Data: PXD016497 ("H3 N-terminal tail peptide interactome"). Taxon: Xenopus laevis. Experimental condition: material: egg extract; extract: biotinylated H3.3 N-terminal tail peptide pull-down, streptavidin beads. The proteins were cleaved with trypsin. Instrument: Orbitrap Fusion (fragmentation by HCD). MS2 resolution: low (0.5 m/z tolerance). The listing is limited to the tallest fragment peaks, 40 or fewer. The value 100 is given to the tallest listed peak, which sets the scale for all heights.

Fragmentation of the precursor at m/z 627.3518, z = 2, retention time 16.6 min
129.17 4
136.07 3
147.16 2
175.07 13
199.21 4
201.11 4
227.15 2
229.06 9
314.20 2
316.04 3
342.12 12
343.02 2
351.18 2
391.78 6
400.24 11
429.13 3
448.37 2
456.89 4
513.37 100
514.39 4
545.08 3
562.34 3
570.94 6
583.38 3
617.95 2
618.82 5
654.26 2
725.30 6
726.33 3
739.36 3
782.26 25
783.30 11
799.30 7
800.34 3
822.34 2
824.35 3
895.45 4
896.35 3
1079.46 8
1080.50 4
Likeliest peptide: IDIIPNRQER
Assignment confidence: 0.99
Theoretical neutral mass: 1252.6888 Da
Precursor error: +0.2 ppm
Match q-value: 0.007
Residues the ladder does not order: P5-R7, Q8-E9
Peak identities: 175.07 = y1, 201.11 = a2, 229.06 = b2, 314.20 = a3, 342.12 = b3, 400.24 = y6^2, 456.89 = y7^2, 513.37 = y8^2, 570.94 = y9^2, 782.26 = y6-NH3, 783.30 = y6-NH3+i, 799.30 = y6, 800.34 = y6+i, 822.34 = b7, 895.45 = y7-NH3, 896.35 = y7-NH3+i, 1079.46 = b9, 1080.50 = b9+i